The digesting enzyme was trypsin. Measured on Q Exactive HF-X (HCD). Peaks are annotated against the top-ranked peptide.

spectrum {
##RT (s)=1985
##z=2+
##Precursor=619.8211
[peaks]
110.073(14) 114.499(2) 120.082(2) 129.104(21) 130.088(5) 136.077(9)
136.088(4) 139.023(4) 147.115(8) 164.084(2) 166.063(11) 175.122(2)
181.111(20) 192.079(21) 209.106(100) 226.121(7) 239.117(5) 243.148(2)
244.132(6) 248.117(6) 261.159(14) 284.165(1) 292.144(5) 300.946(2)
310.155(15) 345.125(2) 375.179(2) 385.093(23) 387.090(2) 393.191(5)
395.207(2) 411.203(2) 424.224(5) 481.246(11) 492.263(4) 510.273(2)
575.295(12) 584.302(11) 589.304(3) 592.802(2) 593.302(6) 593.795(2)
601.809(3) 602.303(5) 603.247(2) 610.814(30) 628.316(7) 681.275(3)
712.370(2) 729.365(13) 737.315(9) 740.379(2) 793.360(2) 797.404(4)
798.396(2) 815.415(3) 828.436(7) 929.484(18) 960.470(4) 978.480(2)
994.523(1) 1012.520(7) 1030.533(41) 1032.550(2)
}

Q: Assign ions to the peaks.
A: {"y_1": 147.115, "y_2": 261.159, "y_3": 424.224, "y_4": 481.246, "y_5": 628.316, "y_6": 729.365, "y_7": 828.436, "y_8": 929.484, "y_9": 1030.533, "y_10 2+": 584.302, "b_2": 209.106, "b_3": 310.155, "b_4": 411.203, "b_5": 510.273, "b_8": 815.415, "b_9": 978.480, "y_1-H2O": 129.104, "y_1-NH3": 130.088, "y_2-H2O": 243.148, "y_2-NH3": 244.132, "y_9-H2O": 1012.520, "y_10-H2O 2+": 575.295, "b_3-H2O": 292.144, "b_4-H2O": 393.191, "b_5-H2O": 492.263, "b_7-H2O": 740.379, "b_8-H2O": 797.404, "b_9-H2O": 960.470, "a_2": 181.111, "parent-H2O 2+": 610.814, "internal HT": 239.117, "immonium H": 110.073, "immonium F": 120.082, "immonium Y": 136.077}

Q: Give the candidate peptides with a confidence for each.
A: AHTTVTFGYNK (high, 99%)

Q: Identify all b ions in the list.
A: b2, b3, b4, b5, b8 and b9.

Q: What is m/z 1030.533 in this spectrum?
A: The ion y_9 accounts for m/z 1030.533: the last 9 residues (TTVTFGYNK), charge 1+.

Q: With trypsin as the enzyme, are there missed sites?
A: Zero missed sites.

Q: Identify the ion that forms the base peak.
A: At m/z 209.106: b_2, corresponding to the first 2 residues (AH), charge 1+.